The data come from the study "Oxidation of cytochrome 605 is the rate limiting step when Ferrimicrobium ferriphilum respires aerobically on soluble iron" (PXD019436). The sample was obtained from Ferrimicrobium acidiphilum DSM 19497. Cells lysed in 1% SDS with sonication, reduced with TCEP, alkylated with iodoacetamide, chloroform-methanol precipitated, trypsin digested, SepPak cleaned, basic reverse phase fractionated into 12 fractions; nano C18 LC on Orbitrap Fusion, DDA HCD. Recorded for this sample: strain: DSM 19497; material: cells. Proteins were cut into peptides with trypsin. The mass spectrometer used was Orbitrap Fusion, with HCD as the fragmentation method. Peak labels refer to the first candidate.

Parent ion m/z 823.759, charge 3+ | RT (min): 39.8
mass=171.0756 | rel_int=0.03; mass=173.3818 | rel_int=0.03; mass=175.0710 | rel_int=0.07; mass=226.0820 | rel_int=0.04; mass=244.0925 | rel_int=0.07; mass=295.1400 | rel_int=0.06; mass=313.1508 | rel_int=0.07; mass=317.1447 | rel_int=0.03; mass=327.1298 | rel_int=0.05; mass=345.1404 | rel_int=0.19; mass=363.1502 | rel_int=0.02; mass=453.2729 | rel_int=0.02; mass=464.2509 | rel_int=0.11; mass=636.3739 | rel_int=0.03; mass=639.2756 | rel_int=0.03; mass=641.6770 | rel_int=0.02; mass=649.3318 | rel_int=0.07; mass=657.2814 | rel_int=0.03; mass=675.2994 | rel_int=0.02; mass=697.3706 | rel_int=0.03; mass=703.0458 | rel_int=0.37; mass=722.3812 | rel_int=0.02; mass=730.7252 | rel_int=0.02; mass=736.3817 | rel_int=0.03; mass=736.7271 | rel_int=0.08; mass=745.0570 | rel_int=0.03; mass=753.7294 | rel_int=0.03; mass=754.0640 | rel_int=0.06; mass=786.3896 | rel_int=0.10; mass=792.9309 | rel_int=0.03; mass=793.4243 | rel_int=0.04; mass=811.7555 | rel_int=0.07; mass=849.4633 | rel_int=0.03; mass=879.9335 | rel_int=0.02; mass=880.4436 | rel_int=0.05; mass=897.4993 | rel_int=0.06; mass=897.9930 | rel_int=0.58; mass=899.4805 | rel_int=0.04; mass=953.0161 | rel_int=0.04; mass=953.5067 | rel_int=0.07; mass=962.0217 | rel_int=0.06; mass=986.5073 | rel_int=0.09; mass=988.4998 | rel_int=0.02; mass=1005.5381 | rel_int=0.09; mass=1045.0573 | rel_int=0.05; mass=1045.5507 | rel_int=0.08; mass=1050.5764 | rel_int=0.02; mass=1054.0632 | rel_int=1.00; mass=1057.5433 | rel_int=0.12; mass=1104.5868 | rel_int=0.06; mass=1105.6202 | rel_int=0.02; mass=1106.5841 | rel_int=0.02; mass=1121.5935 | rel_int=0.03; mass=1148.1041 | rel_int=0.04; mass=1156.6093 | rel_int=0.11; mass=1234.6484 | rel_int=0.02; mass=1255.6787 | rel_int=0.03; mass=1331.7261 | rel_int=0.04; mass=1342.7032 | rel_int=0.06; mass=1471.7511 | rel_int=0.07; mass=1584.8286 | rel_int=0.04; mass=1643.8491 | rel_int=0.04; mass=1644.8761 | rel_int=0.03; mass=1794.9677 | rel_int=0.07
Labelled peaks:
y4 464.25
y6 +GQ 649.33
y7 +H 786.39
y8 +I 899.48
y9 +S 986.51
y10 +A 1057.54
y11 +V 1156.61
y12 +V 1255.68
y13 +S 1342.70
y14 +Q[Deamidated] 1471.75
y14^2 736.38
y15 +I 1584.83
y15^2 792.93
y16^2 +I 849.46
y17 +P 1794.97
y17^2 897.99
y18^2 +Q 962.02
y19^2 +S 1005.54
y20^2 +P 1054.06
y21^2 +T 1104.59
y21^3 736.73
y22^2 +S 1148.10
b2 +SS 175.07
b4 +ST 363.15
b7 +PSQ 675.30
y18-H2O^2 953.02
y18-NH3^2 953.51
y20-H2O^2 1045.06
y20-NH3^2 1045.55
b3-H2O 244.09
b4-H2O 345.14
b7-H2O 657.28
int(PSQ-H2O) 295.14
int(PSQ) 313.15
int(PIIQ[Deamidated]) 453.27
int(PSQPII) 636.37
Peptide matches:
- SSSTPSQPIIQ[Deamidated]SVVASIHGQPYGK - 99%
Modified residues: deamidation on Q11 | Molecular formula: C108H173N29O37 | Explained intensity: 75% | Bond coverage: 18 of 23 | Protein: Ycf48-like protein (hcf1363, A0A0D8FRF0) | Position in protein: 49-72 | Neutral mass: 2468.255 Da